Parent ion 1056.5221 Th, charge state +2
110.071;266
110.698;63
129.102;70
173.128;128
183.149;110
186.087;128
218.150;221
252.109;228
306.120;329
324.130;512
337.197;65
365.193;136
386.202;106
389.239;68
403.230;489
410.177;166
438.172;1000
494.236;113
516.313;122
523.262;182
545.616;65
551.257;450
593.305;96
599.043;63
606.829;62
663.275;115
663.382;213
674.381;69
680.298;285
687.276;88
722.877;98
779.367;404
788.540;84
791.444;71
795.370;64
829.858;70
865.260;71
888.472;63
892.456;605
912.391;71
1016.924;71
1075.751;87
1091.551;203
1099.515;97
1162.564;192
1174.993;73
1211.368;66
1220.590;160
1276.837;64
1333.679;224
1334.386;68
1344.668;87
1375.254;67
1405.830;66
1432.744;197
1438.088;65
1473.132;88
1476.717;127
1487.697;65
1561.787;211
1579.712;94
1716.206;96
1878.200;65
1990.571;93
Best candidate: GEHNIEVLEGNEQFINAAK 99%
Molecular formula: C91H142N26O32
Calculated mass: 2111.0283 Da
Error: +0.6 ppm
Matched intensity: 71%
Observed mass: 2111.030 Da
Order not shown by the fragments: G1-H3, G10-E12, N16-A17, A18-K19
Fragment matches: 218.150 y_2; 403.230 y_4; 516.313 y_5; 663.382 y_6; 791.444 y_7; 1091.551 y_10; 1220.590 y_11; 1333.679 y_12; 1432.744 y_13; 1561.787 y_14; 324.130 b_3; 438.172 b_4; 551.257 b_5; 680.298 b_6; 779.367 b_7; 892.456 b_8; 129.102 y_1-H2O; 386.202 y_4-NH3; 306.120 b_3-H2O; 663.275 b_6-NH3; 1579.712 b_14-NH3; 410.177 a_4; 523.262 a_5; 186.087 internal NA; 252.109 internal HN; 365.193 internal HNI; 494.236 internal EHNI; 110.071 imm. H

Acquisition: The sample was obtained from Homo sapiens. Conditions of this sample: clinical group: histologically normal; time: adult; material: pancreas; extract: basic reversed-phase peptide fractionation; method: basic reversed-phase fractionation, LTQ Orbitrap Elite; fraction: 24. The technique used to fragment the peptides was HCD.